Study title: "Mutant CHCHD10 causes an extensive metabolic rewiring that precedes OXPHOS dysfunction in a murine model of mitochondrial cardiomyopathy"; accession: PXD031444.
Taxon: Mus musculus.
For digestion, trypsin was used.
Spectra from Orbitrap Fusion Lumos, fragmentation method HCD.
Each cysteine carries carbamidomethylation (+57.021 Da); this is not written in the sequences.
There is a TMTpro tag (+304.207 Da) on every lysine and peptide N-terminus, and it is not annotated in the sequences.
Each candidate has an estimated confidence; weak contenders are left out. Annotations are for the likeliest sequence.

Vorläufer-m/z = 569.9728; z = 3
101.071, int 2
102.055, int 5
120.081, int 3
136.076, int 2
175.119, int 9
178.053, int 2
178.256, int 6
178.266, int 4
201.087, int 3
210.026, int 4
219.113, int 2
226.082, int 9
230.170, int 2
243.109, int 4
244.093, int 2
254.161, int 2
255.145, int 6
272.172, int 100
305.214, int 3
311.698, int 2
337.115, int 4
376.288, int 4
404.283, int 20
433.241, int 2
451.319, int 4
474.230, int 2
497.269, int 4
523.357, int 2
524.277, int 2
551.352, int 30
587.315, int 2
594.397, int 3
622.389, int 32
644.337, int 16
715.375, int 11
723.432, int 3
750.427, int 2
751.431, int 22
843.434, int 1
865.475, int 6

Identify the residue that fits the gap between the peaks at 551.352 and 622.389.
The peaks are 71.037 apart, matching alanine (A) with residue mass 71.037.

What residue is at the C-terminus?
Arginine [R].

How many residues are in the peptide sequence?
13 amino acid residues.

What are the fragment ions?
imm. Q 101.071, imm. E 102.055, imm. F 120.081, y(1) 175.119, int(AE) 201.087, int(FA) 219.113, int(EN-H2O) 226.082, int(NQ) 243.109, int(EN) 244.093, y(2)-H2O 254.161, y(2)-NH3 255.145, y(2) 272.172, intact tag 305.214, a(1) 376.288, b(1) 404.283, y(4) 474.230, a(2) 523.357, b(2) 551.352, y(5) 587.315, a(3) 594.397, b(3) 622.389, y(6) 644.337, y(7) 715.375, a(4) 723.432, b(4) 751.431, y(8) 843.434, b(5) 865.475

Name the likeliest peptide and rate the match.
VFAENQAGLSDPR
Assignment confidence: very strong, 99%

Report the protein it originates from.
Titin (Ttn, A2ASS6), residues 28236 to 28248.

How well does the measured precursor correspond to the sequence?
Using the theoretical m/z of 569.9710, one obtains an error of +3.1 ppm.

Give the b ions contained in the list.
b1, b2, b3, b4 and b5.

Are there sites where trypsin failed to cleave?
No missed sites.